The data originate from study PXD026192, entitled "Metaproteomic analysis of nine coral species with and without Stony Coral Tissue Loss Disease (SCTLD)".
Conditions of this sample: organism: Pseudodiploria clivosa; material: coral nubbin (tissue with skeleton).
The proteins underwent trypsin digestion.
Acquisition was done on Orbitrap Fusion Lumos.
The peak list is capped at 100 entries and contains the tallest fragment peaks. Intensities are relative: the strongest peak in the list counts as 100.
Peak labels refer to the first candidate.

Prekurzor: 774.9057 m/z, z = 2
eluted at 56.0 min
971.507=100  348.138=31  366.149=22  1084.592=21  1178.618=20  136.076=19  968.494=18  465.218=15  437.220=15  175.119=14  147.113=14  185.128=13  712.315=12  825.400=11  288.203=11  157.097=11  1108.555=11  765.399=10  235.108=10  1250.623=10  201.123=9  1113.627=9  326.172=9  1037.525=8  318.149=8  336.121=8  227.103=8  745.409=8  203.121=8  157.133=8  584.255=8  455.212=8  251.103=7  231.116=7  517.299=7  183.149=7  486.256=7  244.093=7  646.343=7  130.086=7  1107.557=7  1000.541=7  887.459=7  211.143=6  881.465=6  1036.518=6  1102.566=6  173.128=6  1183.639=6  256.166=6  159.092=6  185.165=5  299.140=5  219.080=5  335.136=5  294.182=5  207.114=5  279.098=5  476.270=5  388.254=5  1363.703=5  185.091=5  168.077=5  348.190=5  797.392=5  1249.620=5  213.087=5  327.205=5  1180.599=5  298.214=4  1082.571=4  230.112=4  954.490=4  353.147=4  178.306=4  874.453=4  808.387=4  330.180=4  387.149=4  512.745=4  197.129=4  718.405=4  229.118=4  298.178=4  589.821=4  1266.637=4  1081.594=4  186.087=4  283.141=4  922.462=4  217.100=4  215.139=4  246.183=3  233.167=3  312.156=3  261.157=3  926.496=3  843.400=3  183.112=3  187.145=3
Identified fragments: 147.113 = y1 +K, 388.254 = y3 +QL, 517.299 = y4 +E, 646.343 = y5 +E, 745.409 = y6 +V, 874.453 = y7 +E, 971.507 = y8 +P, 486.256 = y8²⁺, 1084.592 = y9 +I, 235.108 = b2 +FS, 366.149 = b3 +M, 465.218 = b4 +V, 130.086 = y1-NH3, 954.490 = y8-NH3, 217.100 = b2-H2O, 348.138 = b3-H2O, 207.114 = a2, 437.220 = a4, 318.149 = internal-SMV, 326.172 = internal-PEV, 387.149 = internal-EEQ, 455.212 = internal-PEVE, 584.255 = internal-PEVEE, 712.315 = internal-PEVEEQ
Sequence: FSMVIPEVEEQLK
Match probability: 99%
PTMs: none
Precursor error: +4.1 ppm
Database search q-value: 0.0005
Residues whose order the peaks leave open: F1-S2, Q11-L12